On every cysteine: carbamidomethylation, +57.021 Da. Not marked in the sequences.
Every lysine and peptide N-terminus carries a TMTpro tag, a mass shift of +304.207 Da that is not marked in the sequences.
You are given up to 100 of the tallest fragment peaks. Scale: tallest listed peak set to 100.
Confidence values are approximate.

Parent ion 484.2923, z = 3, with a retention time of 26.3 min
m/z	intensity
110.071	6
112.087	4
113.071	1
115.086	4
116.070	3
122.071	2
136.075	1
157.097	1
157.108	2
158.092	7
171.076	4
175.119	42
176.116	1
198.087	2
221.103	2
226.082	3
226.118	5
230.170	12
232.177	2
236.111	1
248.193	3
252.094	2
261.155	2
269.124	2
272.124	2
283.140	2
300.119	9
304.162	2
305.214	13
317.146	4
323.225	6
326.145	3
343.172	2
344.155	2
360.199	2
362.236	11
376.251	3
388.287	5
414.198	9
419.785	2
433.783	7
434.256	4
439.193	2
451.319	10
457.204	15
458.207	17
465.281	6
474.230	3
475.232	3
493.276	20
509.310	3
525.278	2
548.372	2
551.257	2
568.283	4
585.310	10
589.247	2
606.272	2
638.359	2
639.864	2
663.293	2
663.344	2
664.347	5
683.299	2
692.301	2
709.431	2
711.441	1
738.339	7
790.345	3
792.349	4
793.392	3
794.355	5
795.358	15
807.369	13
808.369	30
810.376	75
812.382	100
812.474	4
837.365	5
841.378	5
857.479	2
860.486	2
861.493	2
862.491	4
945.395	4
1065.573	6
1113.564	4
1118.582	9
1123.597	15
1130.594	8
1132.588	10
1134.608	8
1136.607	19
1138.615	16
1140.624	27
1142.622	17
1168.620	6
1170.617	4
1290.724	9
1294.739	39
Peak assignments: y1 at 175.12, whole tag at 305.21, y5 at 585.31, y1-NH3 at 158.09, b2++ at 433.78, b1 at 434.26, y5-NH3 at 568.28, R-NH3 immonium at 112.09, y6++ at 509.31, y3 at 360.20, y3-NH3 at 343.17, y1-H2O at 157.11
Call: EKPQGQR
Match probability: 85%
Runners-up: something unlisted 15%
Mods: only the fixed ones; Bond coverage: 4 of 6; Protein: Echinoderm microtubule-associated protein-like 4 (Eml4, Q3UMY5); Position in protein: 120-126; Observed mass: 1449.855 Da

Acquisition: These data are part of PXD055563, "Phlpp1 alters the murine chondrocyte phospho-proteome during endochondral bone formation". The specimen is from Mus musculus. Experimental condition: material: chondrocytes; extract: total protein (unenriched); fraction: 05. Protease: trypsin. Note that the instrument was Orbitrap Fusion Lumos.